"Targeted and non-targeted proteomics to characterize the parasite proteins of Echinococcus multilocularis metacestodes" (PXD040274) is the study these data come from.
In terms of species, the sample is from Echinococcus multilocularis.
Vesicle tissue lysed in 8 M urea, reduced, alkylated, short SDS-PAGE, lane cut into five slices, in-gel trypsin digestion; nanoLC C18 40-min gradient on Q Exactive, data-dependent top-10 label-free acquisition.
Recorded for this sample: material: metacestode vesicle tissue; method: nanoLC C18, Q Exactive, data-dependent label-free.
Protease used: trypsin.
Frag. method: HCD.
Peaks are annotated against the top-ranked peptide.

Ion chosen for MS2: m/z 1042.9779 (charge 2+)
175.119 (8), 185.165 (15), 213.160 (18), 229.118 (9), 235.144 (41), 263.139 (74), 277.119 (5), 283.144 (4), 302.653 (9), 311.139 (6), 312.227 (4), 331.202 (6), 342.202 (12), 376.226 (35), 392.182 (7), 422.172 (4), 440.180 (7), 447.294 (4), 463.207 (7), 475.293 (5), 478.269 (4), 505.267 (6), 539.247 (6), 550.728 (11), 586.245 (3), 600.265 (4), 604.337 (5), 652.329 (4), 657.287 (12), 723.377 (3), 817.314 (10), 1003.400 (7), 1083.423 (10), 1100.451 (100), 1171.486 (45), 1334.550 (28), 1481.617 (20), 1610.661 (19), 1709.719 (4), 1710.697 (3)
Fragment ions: 175.119 -> y1+ +R, 463.207 -> y3+ +C[+57.0215]Q, 600.265 -> y4+ +H, 657.287 -> y5+ +G, 817.314 -> y6+ +C[+57.0215], 1003.400 -> y7+ +W, 1100.451 -> y8+ +P, 550.728 -> y8++, 1171.486 -> y9+ +A, 586.245 -> y9++, 1334.550 -> y10+ +Y, 1481.617 -> y11+ +F, 1610.661 -> y12+ +E, 1709.719 -> y13+ +V, 263.139 -> b2+ +YV, 376.226 -> b3+ +L, 475.293 -> b4+ +V, 604.337 -> b5+ +E, 1083.423 -> y8-NH3+, 235.144 -> a2+, 447.294 -> a4+, 185.165 -> internal VL-CO, 213.160 -> internal VL, 229.118 -> internal VE, 277.119 -> internal EF, 283.144 -> internal FY-CO, 311.139 -> internal FY, 312.227 -> internal VLV, 342.202 -> internal LVE, 422.172 -> internal EFY-H2O, 440.180 -> internal EFY, 539.247 -> internal VEFY
First choice: YVLVEFYAPWC[+57.0215]GHC[+57.0215]QR
Estimated probability: 0.99
Next best: none
Chemical formula: C96H133N25O24S2; Calculated mass: 2083.9397 Da; Precursor error: +0.8 ppm; Share of listed intensity explained: 93%; Cleavages seen: 13 of 15; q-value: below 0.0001; Order not shown by the fragments: Y1-V2, C14-Q15